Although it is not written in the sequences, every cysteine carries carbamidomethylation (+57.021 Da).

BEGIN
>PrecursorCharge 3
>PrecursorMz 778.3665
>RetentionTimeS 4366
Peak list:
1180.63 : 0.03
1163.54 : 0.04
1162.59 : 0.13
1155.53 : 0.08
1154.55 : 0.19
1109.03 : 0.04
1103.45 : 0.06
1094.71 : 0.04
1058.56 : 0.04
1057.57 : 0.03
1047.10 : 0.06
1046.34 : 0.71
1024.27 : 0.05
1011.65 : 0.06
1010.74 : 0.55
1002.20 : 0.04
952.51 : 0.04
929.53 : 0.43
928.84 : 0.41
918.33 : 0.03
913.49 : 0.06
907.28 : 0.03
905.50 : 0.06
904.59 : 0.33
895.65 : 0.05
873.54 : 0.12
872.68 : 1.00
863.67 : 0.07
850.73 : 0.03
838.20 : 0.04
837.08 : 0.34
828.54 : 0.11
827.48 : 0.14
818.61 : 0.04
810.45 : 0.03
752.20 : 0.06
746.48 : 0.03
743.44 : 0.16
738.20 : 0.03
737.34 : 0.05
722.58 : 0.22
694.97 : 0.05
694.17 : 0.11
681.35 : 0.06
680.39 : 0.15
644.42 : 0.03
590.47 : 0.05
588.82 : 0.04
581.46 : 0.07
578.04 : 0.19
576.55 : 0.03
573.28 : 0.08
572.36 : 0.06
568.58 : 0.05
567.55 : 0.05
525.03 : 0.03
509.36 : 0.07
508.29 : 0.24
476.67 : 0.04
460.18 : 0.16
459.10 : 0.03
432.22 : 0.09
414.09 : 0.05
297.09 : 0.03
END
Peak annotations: nothing assigned
Best candidate: no confident match

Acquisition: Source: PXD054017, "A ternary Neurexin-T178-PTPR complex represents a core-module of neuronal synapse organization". Organisms in this study: Mus musculus and Rattus norvegicus. The sample: material: brain membrane fraction; treatment: affinity purification with anti-PTPRS; method: Orbitrap Elite, CID top10. Protease for the digest: trypsin. Fragmentation method: CID. MS2 resolution: low (0.5 m/z tolerance).